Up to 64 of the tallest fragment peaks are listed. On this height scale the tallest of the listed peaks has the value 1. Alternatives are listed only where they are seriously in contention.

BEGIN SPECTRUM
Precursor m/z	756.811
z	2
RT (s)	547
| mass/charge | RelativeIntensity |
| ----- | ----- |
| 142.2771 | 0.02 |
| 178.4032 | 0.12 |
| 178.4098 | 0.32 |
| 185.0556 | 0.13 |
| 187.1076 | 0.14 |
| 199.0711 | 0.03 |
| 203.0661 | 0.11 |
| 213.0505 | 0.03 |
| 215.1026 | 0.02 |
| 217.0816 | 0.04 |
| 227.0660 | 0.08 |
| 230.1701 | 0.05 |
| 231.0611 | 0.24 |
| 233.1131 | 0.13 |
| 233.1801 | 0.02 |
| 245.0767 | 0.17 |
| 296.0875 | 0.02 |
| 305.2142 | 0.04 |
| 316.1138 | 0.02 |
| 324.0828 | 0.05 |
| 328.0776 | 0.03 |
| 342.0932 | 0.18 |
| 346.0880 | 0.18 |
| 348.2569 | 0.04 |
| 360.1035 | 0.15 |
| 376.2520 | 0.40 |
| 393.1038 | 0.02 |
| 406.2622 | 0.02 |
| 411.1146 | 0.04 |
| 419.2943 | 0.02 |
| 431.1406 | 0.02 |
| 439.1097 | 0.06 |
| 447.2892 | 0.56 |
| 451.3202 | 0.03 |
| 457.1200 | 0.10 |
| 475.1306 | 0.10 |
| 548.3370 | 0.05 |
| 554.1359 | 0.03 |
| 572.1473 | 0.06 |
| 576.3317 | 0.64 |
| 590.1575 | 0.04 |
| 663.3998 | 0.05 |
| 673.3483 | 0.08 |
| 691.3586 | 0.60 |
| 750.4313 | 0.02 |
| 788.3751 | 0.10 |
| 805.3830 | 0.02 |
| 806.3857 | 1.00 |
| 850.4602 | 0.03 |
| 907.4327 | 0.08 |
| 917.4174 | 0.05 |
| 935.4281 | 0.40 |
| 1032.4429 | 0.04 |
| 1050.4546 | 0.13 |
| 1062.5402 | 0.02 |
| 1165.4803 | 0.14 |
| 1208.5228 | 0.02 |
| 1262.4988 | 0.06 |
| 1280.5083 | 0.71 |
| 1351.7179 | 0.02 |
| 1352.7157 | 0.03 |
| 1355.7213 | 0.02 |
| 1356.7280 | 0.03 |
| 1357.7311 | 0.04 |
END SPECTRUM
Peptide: [TMTpro]-AAEDDEDDDVD (confidence 0.99)
Modified residues: a TMTpro tag on the N-terminus | Calculated mass: 1511.6072 Da | Share of listed intensity explained: 80% | Organism: Homo sapiens | Termini: one end was not made by the enzyme
Fragment annotation: internal DD-CO (203.0661), y2-H2O (215.1026), internal ED-CO (217.0816), internal ED-H2O (227.0660), internal DD (231.0611), y2 (233.1131), internal ED (245.0767), cleaved tag (305.2142), internal AED (316.1138), internal EDD-H2O (342.0932), internal DDD (346.0880), a1 (348.2569), internal EDD (360.1035), b1 (376.2520), a2 (419.2943), internal AEDD (431.1406), b2 (447.2892), internal DDED (475.1306), a3 (548.3370), b3 (576.3317), b4-H2O (673.3483), b4 (691.3586), b5-H2O (788.3751), b5 (806.3857), a6 (907.4327), b6-H2O (917.4174), b6 (935.4281), b7-H2O (1032.4429), b7 (1050.4546), b8 (1165.4803), b9-H2O (1262.4988), b9 (1280.5083)

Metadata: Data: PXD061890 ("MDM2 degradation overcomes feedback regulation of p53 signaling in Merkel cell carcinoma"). The sample was obtained from Homo sapiens. The study tests whether degrading MDM2 (KTX-049, KT-253) activates p53 more potently than inhibiting it (DS-3032) in Merkel cell carcinoma. In this dataset, virus-positive MCC cell lines MKL-1 and WaGa were treated in triplicate with DMSO, KTX-049 or DS-3032 for 1 or 24 h. Their proteomes were profiled by TMT multiplexing, with each run being one fraction of a cell-line plex. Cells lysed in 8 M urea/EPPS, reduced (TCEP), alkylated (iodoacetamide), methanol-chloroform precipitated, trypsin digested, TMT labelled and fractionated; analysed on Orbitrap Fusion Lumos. Digestion of the proteins employed trypsin. Note that the data were acquired on Orbitrap Fusion Lumos with HCD fragmentation.